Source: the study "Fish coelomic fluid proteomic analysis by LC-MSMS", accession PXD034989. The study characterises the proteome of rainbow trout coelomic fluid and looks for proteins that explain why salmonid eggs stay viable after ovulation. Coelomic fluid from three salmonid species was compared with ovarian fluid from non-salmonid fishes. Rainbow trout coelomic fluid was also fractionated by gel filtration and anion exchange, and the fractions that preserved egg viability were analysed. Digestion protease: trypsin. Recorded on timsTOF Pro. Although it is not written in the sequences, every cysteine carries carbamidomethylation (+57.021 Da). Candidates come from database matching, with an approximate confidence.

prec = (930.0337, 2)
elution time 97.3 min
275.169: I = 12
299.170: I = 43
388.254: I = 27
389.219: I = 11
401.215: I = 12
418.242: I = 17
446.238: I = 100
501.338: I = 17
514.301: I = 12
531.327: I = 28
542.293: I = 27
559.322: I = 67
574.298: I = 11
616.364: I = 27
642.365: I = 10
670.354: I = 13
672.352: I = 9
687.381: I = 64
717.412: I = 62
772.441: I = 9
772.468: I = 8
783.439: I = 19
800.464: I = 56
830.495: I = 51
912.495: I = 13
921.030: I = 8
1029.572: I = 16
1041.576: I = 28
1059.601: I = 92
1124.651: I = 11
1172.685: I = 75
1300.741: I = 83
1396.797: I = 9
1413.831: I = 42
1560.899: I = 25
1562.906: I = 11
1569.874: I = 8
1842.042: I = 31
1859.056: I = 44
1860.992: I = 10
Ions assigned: 275.169 y2; 388.254 y3; 501.338 y4; 616.364 y5; 717.412 y6; 830.495 y7; 1059.601 y9; 1172.685 y10; 1300.741 y11; 1413.831 y12; 1560.899 y13; 299.170 b3; 446.238 b4; 559.322 b5; 687.381 b6; 800.464 b7; 1029.572 b9; 642.365 y11-17^2+; 1396.797 y12-17; 772.441 y13-17^2+; 542.293 b5-17; 670.354 b6-17; 783.439 b7-17; 1124.651 b10-18; 418.242 a4; 531.327 a5; 772.468 a7; 921.030 precursor-18^2+; 1859.056 precursor; 389.219 int FIQ
Possible peptides:
  ANIFIQLQTLTDIIQK (prob. 99%)
Formula: C85H143N21O25
Share of listed intensity explained: 88%
Precursor neutral mass: 1858.053 Da